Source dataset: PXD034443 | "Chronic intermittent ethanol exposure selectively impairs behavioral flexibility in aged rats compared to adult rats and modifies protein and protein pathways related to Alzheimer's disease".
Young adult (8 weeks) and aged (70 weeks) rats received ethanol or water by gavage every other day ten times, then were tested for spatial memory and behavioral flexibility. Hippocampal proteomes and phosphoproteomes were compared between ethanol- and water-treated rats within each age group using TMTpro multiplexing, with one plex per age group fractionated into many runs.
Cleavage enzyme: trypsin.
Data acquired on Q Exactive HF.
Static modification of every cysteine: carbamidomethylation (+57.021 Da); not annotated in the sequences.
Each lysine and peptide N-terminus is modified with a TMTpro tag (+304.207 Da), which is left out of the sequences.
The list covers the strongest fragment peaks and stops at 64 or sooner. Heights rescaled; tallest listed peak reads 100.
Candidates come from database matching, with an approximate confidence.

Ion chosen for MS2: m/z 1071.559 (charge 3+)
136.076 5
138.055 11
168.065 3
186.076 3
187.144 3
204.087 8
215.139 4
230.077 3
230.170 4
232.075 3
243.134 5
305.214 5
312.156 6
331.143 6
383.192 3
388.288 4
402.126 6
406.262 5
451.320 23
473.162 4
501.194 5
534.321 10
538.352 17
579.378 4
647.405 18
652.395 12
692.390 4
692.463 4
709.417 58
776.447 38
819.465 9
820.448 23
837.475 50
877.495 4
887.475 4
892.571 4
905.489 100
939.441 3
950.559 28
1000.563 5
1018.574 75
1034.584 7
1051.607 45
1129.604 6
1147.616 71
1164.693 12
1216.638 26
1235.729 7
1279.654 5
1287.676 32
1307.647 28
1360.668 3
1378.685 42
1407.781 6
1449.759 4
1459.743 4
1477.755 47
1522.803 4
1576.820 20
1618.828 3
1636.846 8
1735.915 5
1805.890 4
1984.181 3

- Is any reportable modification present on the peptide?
  No, none.

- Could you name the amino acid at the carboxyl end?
  It is lysine (K).

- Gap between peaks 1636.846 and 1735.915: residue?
  Gap of 99.069 observed, consistent with residue mass 99.068 for valine (V).

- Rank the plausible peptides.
  1. TQLEELECAVVNDGDALTIQGNSK, 99%

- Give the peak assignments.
  y(1)+	451.320
y(2)+	538.352
y(3)+	652.395
y(4)+	709.417
y(5)+	837.475
y(6)+	950.559
y(7)+	1051.607
y(8)+	1164.693
y(9)+	1235.729
y(11)+	1407.781
y(12)+	1522.803
y(13)+	1636.846
y(14)+	1735.915
b(1)+	406.262
b(2)+	534.321
b(3)+	647.405
b(4)+	776.447
b(5)+	905.489
b(6)+	1018.574
b(7)+	1147.616
b(8)+	1307.647
b(9)+	1378.685
b(10)+	1477.755
b(11)+	1576.820
b(13)+	1805.890
y(4)-NH3+	692.390
y(5)-H2O+	819.465
y(5)-NH3+	820.448
y(7)-NH3+	1034.584
y(13)-H2O+	1618.828
b(5)-H2O+	887.475
b(6)-H2O+	1000.563
b(7)-H2O+	1129.604
b(9)-H2O+	1360.668
b(10)-H2O+	1459.743
a(5)+	877.495
a(8)+	1279.654
a(10)+	1449.759
internal LT-CO	187.144
internal LT	215.139
internal ND	230.077
internal CA	232.075
internal LE	243.134
internal CAV	331.143
internal NDGD	402.126
cleaved tag	305.214

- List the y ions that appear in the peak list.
  y1, y2, y3, y4, y5, y6, y7, y8, y9, y11, y12, y13 and y14.

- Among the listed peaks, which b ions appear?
  b1, b2, b3, b4, b5, b6, b7, b8, b9, b10, b11 and b13.

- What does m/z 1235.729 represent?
  m/z 1235.729, ion y(9)+, the last 9 residues (ALTIQGNSK), charge 1+.